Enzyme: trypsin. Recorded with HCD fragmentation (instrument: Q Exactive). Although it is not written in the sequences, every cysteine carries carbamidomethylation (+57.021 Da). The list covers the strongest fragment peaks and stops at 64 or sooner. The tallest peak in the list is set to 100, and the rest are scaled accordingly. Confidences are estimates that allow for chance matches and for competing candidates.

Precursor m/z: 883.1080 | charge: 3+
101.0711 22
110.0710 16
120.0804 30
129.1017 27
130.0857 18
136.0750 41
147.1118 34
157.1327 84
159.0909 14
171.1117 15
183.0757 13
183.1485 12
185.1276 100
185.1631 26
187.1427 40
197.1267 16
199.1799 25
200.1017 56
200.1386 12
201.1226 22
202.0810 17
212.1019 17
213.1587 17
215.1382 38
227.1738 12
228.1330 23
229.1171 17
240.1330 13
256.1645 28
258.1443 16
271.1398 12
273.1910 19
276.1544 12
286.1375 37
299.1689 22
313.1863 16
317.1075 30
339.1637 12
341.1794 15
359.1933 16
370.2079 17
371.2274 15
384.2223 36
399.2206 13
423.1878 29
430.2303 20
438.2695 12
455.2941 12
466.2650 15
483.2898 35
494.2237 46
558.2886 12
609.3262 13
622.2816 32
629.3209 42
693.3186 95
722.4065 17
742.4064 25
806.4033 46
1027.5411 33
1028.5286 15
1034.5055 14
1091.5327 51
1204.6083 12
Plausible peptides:
  AIAQVGSISANSDQTIGDLIAQAM[+15.9949]EK | 0.99
Modified residues: oxidation on M24 | Formula: C110H187N31O42S | Monoisotopic mass: 2646.3171 Da | Bonds covered: 14 of 25
Ions assigned: 185.13 = b2+, 693.32 = y6+, 157.13 = a2+, 200.10 = AQ internal, 1091.53 = y10+, 806.40 = y7+, 494.22 = y4+, 629.32 = y6-CH4SO+, 187.14 = TI-CO internal, 215.14 = TI internal, 286.14 = IGD internal, 384.22 = b4+, 483.29 = b5+, 147.11 = y1+, 1027.54 = y10-CH4SO+, 622.28 = y5+, 317.11 = NSD internal, 423.19 = y3+, 256.16 = b3+, 129.10 = y1-H2O+, 199.18 = LI-CO internal, 742.41 = y7-CH4SO+, 228.13 = QV internal, 201.12 = SI internal, 101.07 = imm Q, 299.17 = AQV internal, 430.23 = y4-CH4SO+, 130.09 = y1-NH3+, 202.08 = NS internal, 722.41 = b8-H2O+, 229.12 = DL internal, 313.19 = IAQ internal, 258.14 = y2-H2O+, 197.13 = TI-H2O internal, 171.11 = IG internal, 466.27 = b5-NH3+, 1034.51 = y9+, 399.22 = IGDL internal, 609.33 = b7-H2O+, 200.14 = QV-CO internal, 227.17 = LI internal, 271.14 = AQA internal, 455.29 = a5+, 558.29 = y5-CH4SO+, 276.15 = y2+, 1204.61 = y11+